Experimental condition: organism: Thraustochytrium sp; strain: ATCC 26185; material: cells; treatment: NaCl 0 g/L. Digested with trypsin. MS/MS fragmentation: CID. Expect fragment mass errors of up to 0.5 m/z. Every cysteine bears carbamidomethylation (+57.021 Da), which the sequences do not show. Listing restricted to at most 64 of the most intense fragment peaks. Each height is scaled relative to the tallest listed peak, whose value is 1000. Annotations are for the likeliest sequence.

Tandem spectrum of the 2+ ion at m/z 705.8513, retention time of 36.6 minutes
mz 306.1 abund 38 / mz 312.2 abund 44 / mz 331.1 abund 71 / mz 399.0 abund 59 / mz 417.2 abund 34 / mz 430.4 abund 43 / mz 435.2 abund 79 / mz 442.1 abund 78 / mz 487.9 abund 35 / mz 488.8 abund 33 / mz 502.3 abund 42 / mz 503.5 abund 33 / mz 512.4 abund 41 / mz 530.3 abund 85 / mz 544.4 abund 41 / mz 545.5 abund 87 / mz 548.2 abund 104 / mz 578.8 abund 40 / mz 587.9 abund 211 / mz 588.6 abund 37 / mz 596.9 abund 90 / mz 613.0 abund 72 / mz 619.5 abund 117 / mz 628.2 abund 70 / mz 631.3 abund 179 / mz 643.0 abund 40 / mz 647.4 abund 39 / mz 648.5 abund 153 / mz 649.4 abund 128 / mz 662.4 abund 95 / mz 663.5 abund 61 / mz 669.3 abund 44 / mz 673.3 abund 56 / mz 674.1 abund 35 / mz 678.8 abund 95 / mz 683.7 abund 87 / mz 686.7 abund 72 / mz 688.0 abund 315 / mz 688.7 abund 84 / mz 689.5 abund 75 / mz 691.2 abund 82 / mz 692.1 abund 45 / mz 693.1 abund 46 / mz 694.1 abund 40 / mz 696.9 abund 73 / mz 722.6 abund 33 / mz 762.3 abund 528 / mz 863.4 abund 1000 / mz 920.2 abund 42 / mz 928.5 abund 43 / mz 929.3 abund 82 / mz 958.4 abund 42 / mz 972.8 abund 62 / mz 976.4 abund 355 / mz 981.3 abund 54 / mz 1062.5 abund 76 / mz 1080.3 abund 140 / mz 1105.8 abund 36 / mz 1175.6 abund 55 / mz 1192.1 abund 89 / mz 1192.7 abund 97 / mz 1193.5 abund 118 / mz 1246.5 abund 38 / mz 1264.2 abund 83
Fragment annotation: 331.1 = y3 +LAK; 430.4 = y4 +V; 545.5 = y5 +D; 762.3 = y7 +GC; 863.4 = y8 +T; 976.4 = y9 +L; 1192.7 = y11 +SE; 596.9 = y11(2+); 306.1 = b3 +FAS; 435.2 = b4 +E; 548.2 = b5 +L; 981.3 = b9; 1080.3 = b10 +V; 1193.5 = b11 +L; 958.4 = y9-H2O; 587.9 = y11-H2O(2+); 417.2 = b4-H2O; 530.3 = b5-H2O; 631.3 = b6-H2O; 1062.5 = b10-H2O; 696.9 = precursor-H2O(2+)
Possible sequences:
- FASELTGCDVLAK [0.99]
Elemental formula: C61H99N15O21S; Theoretical neutral mass: 1409.6861 Da